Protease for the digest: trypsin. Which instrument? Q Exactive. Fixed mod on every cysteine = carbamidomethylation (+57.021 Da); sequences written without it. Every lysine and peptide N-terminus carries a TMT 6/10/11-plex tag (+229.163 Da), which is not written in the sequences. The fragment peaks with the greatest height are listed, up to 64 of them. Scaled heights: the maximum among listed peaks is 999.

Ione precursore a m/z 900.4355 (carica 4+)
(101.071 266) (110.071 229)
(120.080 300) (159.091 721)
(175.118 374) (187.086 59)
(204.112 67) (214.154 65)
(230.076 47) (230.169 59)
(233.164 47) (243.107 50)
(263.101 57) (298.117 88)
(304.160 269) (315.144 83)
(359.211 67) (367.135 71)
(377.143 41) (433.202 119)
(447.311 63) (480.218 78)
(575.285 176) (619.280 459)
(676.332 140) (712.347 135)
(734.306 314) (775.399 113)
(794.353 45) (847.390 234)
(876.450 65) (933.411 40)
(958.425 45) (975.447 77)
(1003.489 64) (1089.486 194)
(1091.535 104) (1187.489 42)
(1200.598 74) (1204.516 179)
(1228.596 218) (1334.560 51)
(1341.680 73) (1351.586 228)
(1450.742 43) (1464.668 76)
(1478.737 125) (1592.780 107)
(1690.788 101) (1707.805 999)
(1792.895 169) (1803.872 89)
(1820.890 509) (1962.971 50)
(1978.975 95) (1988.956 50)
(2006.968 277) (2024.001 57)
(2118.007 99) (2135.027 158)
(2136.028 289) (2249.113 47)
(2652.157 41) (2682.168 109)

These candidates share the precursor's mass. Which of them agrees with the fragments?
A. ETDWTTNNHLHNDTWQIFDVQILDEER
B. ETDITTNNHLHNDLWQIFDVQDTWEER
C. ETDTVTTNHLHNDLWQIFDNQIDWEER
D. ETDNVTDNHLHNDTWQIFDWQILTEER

C, which is ETDTVTTNHLHNDLWQIFDNQIDWEER.

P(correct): 90%
Fragment matches:
175.118  y(1)
304.160  y(2)
433.202  y(3)
619.280  y(4)
734.306  y(5)
847.390  y(6)
975.447  y(7)
1089.486  y(8)
1204.516  y(9)
1351.586  y(10)
1464.668  y(11)
359.211  b(1)
575.285  b(3)
676.332  b(4)
775.399  b(5)
876.450  b(6)
1091.535  b(8)
1228.596  b(9)
1341.680  b(10)
1478.737  b(11)
1592.780  b(12)
1707.805  b(13)
1820.890  b(14)
2006.968  b(15)
2135.027  b(16)
712.347  b(16)+++
958.425  y(7)-NH3
1187.489  y(9)-NH3
1334.560  y(10)-NH3
1690.788  b(13)-NH3
1803.872  b(14)-NH3
1988.956  b(15)-H2O
2118.007  b(16)-NH3
1200.598  a(9)
1450.742  a(11)
1792.895  a(14)
1978.975  a(15)
230.076  internal-ND
243.107  internal-NQ
263.101  internal-FD
315.144  internal-WQ
367.135  internal-HND
377.143  internal-FDN
480.218  internal-LHND
101.071  Q immonium
110.071  H immonium
120.080  F immonium
159.091  W immonium
230.169  whole tag
2136.028  b(16) M+1